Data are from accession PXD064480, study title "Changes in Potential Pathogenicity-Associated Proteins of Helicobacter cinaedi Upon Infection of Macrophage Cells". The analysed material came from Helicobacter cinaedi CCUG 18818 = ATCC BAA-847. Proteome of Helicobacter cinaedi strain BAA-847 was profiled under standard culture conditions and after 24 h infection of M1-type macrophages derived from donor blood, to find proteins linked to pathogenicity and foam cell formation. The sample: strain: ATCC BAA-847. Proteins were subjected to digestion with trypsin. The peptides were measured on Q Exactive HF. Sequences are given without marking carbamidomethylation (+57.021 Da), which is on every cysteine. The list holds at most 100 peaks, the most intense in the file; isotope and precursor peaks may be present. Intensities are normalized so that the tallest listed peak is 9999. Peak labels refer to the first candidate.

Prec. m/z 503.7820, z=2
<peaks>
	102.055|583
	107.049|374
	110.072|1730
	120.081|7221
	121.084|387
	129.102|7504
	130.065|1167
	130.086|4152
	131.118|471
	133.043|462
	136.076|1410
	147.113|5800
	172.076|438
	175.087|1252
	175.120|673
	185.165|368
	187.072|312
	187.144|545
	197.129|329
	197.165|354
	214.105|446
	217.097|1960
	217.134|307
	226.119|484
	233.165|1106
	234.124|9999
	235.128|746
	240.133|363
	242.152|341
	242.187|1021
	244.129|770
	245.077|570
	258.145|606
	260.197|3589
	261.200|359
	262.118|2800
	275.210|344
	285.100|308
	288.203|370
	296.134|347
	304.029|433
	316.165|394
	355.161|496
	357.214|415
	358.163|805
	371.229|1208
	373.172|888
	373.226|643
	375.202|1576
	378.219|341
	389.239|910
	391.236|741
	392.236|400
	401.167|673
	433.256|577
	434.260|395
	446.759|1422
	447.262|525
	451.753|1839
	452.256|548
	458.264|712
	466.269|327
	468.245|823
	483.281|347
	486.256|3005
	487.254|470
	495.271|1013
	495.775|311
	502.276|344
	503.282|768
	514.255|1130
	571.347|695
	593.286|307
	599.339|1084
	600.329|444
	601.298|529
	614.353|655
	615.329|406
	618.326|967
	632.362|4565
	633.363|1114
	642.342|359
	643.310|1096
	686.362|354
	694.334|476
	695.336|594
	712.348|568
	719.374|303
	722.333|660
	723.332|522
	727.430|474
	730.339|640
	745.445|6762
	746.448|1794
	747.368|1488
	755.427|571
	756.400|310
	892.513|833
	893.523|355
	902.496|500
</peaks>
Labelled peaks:
- 102.055: imm E
- 120.081: imm F
- 121.084: imm F isotope
- 129.102: y1-H2O
- 130.086: y1-NH3
- 147.113: y1
- 234.124: a2
- 235.128: a2 isotope
- 242.187: y2-H2O
- 244.129: internal-KD
- 245.077: internal-DE
- 260.197: y2
- 261.200: y2 isotope
- 262.118: b2
- 355.161: internal-KDE-H2O
- 357.214: internal-LKD
- 358.163: internal-DEI
- 371.229: y3-H2O
- 373.172: internal-KDE
- 373.226: y6^2
- 375.202: b3
- 389.239: y3
- 446.759: y7^2
- 447.262: y7^2 isotope
- 486.256: y4-H2O
- 495.271: prec-NH3^2
- 495.775: prec-NH3^2 isotope
- 601.298: b5-NH3
- 614.353: y5-H2O
- 615.329: y5-NH3
- 618.326: b5
- 632.362: y5
- 633.363: y5 isotope
- 719.374: a6
- 727.430: y6-H2O
- 730.339: b6-NH3
- 745.445: y6
- 746.448: y6 isotope
- 747.368: b6
- 892.513: y7
- 893.523: y7 isotope
Potential peptides:
  NFLKDEIK (prob. 99%)
Modifications: none
Chemical formula: C46H75N11O14
Calculated mass: 1005.5495 Da
Matched intensity: 68%
Bond coverage: 6 of 7
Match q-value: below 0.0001
Protein: Tryptophan synthase beta chain (trpB, A0ABN0BAS4)
Observed mass: 1005.549 Da
Stretches of unproven order: K4-D5